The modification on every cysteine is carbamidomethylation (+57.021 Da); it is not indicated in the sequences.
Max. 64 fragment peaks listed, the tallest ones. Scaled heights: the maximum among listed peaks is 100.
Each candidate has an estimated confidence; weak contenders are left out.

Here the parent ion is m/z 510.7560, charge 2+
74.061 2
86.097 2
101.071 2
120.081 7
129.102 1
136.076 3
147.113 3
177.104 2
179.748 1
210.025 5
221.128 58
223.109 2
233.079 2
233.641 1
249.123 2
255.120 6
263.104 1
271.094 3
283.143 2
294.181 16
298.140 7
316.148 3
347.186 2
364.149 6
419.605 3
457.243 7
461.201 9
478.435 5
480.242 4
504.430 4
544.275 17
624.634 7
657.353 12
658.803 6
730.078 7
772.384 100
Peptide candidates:
1. TFDLSYFK	0.99
Calculated monoisotopic mass: 1019.4964 Da | Precursor error: +1.0 ppm | Bond coverage: 6 of 7 | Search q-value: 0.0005 | Stretches of unproven order: T1-F2
Marked peaks: 772.384 y(6), 221.128 a(2), 544.275 y(4), 294.181 y(2), 657.353 y(5), 457.243 y(3), 298.140 int(DLS-H2O), 120.081 immonium F, 364.149 b(3), 316.148 int(DLS), 147.113 y(1), 136.076 immonium Y, 249.123 b(2), 74.061 a(1), 86.097 immonium L/I, 263.104 int(FD), 129.102 y(1)-H2O

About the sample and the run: Peptides were produced with trypsin as the protease. Acquisition was done on Q Exactive.